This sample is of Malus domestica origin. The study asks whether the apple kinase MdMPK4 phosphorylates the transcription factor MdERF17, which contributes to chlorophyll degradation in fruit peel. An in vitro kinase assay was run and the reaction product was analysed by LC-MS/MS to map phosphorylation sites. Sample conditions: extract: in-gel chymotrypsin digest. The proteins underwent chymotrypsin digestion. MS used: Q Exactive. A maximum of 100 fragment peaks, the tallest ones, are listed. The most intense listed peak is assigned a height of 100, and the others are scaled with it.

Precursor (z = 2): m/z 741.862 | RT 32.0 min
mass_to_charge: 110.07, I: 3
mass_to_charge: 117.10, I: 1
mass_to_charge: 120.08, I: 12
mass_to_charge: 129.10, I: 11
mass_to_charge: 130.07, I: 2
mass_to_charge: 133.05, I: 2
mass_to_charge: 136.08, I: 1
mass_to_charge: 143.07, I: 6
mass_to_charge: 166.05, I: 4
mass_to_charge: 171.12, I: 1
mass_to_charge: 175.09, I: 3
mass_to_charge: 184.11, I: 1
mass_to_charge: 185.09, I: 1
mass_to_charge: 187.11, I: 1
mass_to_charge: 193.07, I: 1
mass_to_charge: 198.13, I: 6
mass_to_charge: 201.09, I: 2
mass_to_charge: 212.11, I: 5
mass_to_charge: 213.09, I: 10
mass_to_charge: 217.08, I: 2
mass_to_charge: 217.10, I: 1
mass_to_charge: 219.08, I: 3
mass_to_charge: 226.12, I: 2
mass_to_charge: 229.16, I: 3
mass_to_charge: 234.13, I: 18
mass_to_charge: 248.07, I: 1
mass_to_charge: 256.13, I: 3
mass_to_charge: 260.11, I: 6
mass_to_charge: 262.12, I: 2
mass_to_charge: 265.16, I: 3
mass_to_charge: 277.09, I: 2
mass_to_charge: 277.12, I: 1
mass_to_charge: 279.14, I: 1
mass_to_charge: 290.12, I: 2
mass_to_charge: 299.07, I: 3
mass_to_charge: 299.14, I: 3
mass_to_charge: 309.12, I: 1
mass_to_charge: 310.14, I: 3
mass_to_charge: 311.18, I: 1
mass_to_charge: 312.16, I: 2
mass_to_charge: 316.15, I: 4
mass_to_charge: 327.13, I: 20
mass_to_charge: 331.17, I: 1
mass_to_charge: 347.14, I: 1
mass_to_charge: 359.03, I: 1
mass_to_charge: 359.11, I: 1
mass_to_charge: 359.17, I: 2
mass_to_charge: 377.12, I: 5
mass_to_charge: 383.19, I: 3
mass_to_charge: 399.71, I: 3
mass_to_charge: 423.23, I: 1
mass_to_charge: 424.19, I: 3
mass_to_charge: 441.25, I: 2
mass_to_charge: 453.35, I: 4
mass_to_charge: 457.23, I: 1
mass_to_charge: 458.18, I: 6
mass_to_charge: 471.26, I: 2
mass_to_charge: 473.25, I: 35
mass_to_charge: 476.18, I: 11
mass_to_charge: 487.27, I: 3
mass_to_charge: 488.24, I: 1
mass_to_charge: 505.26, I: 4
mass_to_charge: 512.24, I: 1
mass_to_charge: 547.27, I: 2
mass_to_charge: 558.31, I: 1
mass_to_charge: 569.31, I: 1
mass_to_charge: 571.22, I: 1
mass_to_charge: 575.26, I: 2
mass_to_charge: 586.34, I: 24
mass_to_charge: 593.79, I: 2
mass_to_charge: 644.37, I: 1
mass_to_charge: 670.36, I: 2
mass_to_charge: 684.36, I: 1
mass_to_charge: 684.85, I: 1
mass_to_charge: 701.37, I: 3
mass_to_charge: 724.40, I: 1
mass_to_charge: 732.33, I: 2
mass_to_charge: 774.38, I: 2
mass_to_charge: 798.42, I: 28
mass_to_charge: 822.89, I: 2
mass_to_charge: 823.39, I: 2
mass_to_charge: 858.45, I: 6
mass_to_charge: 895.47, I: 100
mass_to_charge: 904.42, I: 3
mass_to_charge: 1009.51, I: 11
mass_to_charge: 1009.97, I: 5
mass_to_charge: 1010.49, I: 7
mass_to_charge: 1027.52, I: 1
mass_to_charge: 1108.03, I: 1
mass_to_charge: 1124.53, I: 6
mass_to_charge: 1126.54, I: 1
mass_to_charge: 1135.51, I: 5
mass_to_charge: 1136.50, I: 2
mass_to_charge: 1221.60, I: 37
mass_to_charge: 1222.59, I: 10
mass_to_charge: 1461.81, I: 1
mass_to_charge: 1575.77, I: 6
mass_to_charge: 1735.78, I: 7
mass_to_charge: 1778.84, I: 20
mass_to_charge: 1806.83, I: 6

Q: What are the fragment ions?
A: y9 = 895.47, y12 = 1221.60, y5 = 473.25, y8 = 798.42, y6 = 586.34, int. PDN = 327.13, a2 = 234.13, imm. F = 120.08, y10 = 1009.51, int. PD = 213.09, int. NP = 212.11, y10++ = 505.26, y8++ = 399.71, y7 = 701.37, int. PPD = 310.14, int. PDNP = 424.19, int. DIPG = 383.19, b3 = 359.17, b2 = 262.12, int. NP-CO = 184.11, int. PD-CO = 185.09, b5-NH3 = 571.22, y6-NH3 = 569.31, int. PPDI = 423.23

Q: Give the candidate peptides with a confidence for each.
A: NFPDNPPDIPGGRS
Certainty: near certain, 99%
Other contenders: none

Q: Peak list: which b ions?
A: b2 and b3.

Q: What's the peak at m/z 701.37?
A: The identity of the m/z 701.37 peak is y7: the last 7 residues (DIPGGRS), charge 1+.

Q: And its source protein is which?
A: AP2 domain class transcription factor (AP2D6, D5L0Z0), residues 90 to 103 (shared; other genes: 3).